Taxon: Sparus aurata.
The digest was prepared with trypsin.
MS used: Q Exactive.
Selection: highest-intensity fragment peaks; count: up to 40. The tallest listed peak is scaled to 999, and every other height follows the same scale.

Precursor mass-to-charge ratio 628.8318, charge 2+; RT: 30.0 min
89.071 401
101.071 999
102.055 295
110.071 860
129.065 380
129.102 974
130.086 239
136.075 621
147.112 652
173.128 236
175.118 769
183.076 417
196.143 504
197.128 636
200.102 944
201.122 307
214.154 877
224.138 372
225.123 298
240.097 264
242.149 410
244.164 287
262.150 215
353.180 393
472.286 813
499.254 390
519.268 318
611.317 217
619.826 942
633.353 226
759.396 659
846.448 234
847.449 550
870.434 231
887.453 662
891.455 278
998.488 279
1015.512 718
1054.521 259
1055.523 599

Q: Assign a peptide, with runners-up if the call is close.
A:
  QIQQEGTPLSR: 99%

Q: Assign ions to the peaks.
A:
a1 101.071
Imm-E 102.055
internal-LS-CO 173.128
y1 175.118
internal-LS 201.122
a2 214.154
b2-H2O 224.138
b2-NH3 225.123
b2 242.149
y2 262.150
b3-NH3 353.180
y4 472.286
y9-H2O++ 499.254
p-H2O++ 619.826
y7 759.396
y8-NH3 870.434
y8 887.453
y9-NH3 998.488
y9 1015.512

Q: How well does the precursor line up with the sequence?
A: The m/z calculates to 628.8333, so the error is -2.4 ppm.